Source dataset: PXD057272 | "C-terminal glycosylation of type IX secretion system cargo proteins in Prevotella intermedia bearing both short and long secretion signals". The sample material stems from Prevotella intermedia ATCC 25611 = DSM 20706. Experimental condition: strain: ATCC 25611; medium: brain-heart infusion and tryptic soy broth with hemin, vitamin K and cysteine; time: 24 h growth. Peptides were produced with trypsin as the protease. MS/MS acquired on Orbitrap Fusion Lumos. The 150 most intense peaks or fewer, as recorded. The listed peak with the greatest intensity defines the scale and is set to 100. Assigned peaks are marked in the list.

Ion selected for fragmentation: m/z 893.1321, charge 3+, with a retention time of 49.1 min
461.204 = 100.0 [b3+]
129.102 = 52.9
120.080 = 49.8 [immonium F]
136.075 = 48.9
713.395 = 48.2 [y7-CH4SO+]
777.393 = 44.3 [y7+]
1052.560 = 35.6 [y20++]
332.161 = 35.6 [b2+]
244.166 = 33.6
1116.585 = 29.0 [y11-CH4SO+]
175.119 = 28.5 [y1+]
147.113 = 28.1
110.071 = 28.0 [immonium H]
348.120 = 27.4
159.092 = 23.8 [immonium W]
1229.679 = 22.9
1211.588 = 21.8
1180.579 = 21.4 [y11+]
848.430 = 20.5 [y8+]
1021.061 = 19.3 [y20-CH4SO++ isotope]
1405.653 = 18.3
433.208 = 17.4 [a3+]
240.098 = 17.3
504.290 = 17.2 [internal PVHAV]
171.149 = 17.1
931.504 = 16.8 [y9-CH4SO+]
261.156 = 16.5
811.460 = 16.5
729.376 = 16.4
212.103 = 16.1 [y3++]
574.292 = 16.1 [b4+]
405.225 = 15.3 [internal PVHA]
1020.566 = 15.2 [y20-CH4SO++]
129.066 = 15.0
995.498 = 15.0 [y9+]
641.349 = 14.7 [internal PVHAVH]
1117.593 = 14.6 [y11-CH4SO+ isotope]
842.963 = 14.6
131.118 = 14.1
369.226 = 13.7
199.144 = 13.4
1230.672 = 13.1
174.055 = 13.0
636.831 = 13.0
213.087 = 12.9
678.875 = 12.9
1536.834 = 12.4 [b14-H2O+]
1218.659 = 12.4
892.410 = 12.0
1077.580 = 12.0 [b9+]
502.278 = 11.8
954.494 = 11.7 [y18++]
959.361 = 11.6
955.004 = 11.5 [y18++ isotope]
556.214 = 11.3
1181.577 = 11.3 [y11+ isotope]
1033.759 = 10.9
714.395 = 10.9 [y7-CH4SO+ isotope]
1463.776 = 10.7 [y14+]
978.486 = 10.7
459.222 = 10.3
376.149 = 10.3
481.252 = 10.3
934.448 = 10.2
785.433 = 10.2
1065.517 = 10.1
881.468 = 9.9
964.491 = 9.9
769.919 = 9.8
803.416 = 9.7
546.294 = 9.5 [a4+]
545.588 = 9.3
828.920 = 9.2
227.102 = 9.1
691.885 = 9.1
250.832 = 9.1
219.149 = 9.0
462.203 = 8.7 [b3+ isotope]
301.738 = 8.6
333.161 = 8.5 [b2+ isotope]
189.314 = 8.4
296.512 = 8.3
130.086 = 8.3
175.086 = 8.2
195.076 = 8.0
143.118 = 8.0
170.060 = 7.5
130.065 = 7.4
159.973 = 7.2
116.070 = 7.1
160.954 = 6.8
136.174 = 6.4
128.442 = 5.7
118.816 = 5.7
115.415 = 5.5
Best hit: IW(diox)EIPVHAVHGLLGQFAPSLGM(ox)TR, fairly high
PTMs: dioxidation on W2 and oxidation on M22
Calculated mass: 2676.3846 Da
Explained intensity: 48%
Bond coverage: 12 of 23
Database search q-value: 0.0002
Precursor neutral mass: 2676.374 Da
Order not shown by the fragments: I1-W2, P5-V6, H7-V9, G11-L13, G14-Q15, P18-G21, M22-T23